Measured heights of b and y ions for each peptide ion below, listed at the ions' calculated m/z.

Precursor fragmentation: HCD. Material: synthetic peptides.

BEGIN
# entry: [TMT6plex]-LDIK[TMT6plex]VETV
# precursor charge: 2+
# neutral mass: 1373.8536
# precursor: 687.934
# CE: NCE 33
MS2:
219.134,4 "y2"
343.254,24 "b1"
458.281,58 "b2"
464.815,28 "b4++"
514.349,33 "b5++"
571.365,10 "b3"
578.871,100 "b6++"
629.395,52 "b7++"
804.503,11 "y5"
917.587,28 "y6"
1032.614,16 "y7"
END

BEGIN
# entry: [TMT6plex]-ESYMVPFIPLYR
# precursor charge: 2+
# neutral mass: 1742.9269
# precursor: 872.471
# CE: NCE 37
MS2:
175.119,37 "y1"
338.182,7 "y2"
359.213,37 "b1"
446.245,27 "b2"
451.266,2 "y3"
548.319,36 "y4"
609.308,45 "b3"
661.403,6 "y5"
740.349,96 "b4"
808.472,4 "y6"
839.417,100 "b5"
905.524,85 "y7"
936.470,5 "b6"
1004.593,19 "y8"
1083.538,30 "b7"
1135.633,18 "y9"
1196.622,16 "b8"
1298.697,14 "y10"
1385.729,31 "y11"
END

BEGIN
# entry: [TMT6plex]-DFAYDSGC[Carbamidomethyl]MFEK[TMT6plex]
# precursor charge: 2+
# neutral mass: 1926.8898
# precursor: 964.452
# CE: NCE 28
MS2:
345.197,55 "b1"
376.276,62 "y1"
492.266,34 "b2"
505.318,21 "y2"
563.303,48 "b3"
652.387,17 "y3"
726.366,24 "b4"
783.427,13 "y4"
841.393,100 "b5"
928.425,14 "b6"
943.458,8 "y5"
985.446,6 "b7"
1000.479,15 "y6"
1087.511,64 "y7"
1145.477,7 "b8"
1202.538,20 "y8"
1276.518,7 "b9"
1365.602,11 "y9"
1423.586,7 "b10"
1436.639,7 "y10"
1552.629,8 "b11"
1583.707,6 "y11"
END

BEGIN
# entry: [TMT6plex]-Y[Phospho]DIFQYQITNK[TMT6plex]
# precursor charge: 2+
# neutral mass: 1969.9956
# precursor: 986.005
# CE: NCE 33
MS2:
376.276,47 "y1"
473.200,23 "b1"
490.319,36 "y2"
588.227,100 "b2"
591.366,70 "y3"
701.311,41 "b3"
704.450,35 "y4"
832.509,31 "y5"
848.379,33 "b4"
976.438,45 "b5"
995.572,40 "y6"
1123.631,22 "y7"
1139.501,20 "b6"
1267.560,24 "b7"
1270.699,23 "y8"
1380.644,15 "b8"
1383.783,19 "y9"
1498.810,8 "y10"
1595.734,4 "b10"
END

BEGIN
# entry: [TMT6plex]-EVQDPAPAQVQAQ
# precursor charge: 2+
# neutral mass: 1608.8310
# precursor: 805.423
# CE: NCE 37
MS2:
147.076,21 "y1"
218.114,15 "y2"
346.172,4 "y3"
359.213,14 "b1"
445.241,1 "y4"
458.281,13 "b2"
586.340,17 "b3"
701.367,97 "b4"
741.389,2 "y7"
798.419,14 "b5"
869.457,100 "b6"
966.509,1 "b7"
1037.547,13 "b8"
1165.605,14 "b9"
1264.673,4 "b10"
1392.732,1 "b11"
END

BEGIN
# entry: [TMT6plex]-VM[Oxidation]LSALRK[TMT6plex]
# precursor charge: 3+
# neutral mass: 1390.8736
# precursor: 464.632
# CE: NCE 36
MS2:
266.692,6 "y2++"
323.234,9 "y3++"
329.239,44 "b1"
358.753,38 "y4++"
376.276,100 "y1"
402.269,16 "y5++"
458.811,28 "y6++"
476.274,31 "b2"
508.810,3 "b7++"
532.328,6 "y7++"
589.358,12 "b3"
676.390,12 "b4"
747.427,19 "b5"
803.530,6 "y5"
916.614,3 "y6"
END

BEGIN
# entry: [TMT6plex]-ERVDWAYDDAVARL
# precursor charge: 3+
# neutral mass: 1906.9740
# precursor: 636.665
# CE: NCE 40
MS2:
132.102,3 "y1"
258.161,16 "b2++"
288.203,3 "y2"
307.695,4 "b3++"
359.240,3 "y3"
365.208,100 "b4++"
458.248,6 "b5++"
458.309,3 "y4"
493.766,8 "b6++"
515.314,4 "b2"
529.346,27 "y5"
575.298,8 "b7++"
632.812,16 "b8++"
644.373,16 "y6"
690.325,37 "b9++"
725.844,11 "b10++"
729.409,9 "b4"
759.400,11 "y7"
775.378,3 "b11++"
915.489,2 "b5"
922.463,9 "y8"
986.526,3 "b6"
993.500,5 "y9"
1179.579,7 "y10"
END

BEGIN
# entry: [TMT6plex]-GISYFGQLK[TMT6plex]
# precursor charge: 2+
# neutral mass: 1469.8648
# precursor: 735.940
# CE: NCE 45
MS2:
287.192,100 "b1"
376.276,77 "y1"
400.276,62 "b2"
487.308,81 "b3"
489.360,30 "y2"
617.418,9 "y3"
650.371,49 "b4"
674.440,22 "y4"
797.440,24 "b5"
821.508,13 "y5"
854.461,23 "b6"
982.520,18 "b7"
984.572,4 "y6"
1071.604,7 "y7"
END

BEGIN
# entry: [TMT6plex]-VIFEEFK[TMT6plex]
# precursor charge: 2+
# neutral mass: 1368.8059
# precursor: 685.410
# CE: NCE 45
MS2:
329.239,100 "b1"
376.276,99 "y1"
442.323,41 "b2"
523.344,21 "y2"
589.391,16 "b3"
652.387,10 "y3"
718.434,13 "b4"
781.429,6 "y4"
847.476,7 "b5"
928.498,8 "y5"
1041.582,3 "y6"
END

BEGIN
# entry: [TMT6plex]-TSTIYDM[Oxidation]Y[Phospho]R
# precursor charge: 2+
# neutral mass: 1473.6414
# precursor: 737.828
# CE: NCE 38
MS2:
175.119,95 "y1"
331.218,56 "b1"
418.149,25 "y2"
418.250,34 "b2"
519.298,71 "b3"
565.184,32 "y3"
632.382,78 "b4"
795.445,33 "b5"
910.472,100 "b6"
1300.537,6 "b8"
END

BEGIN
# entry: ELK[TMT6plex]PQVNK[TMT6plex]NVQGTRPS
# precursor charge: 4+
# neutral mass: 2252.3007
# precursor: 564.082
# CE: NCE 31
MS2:
203.103,6 "y2"
243.134,3 "b2"
300.700,3 "b3++"
413.255,6 "b5++"
462.789,6 "b6++"
517.273,29 "y5"
551.979,100 "y13+++"
600.392,88 "b3"
608.354,15 "y9++"
645.331,50 "y6"
665.375,82 "y10++"
671.065,32 "y14+++"
714.910,59 "y11++"
744.400,12 "y7"
778.939,15 "y12++"
827.465,91 "y13++"
858.443,15 "y8"
END

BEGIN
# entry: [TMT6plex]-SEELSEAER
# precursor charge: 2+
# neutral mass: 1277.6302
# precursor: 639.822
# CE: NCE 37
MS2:
175.119,100 "y1"
304.162,5 "y2"
317.202,15 "b1"
375.199,45 "y3"
446.245,21 "b2"
504.241,5 "y4"
575.287,51 "b3"
591.273,11 "y5"
688.371,39 "b4"
704.357,26 "y6"
775.404,35 "b5"
833.400,21 "y7"
904.446,58 "b6"
962.443,14 "y8"
975.483,32 "b7"
1104.526,35 "b8"
END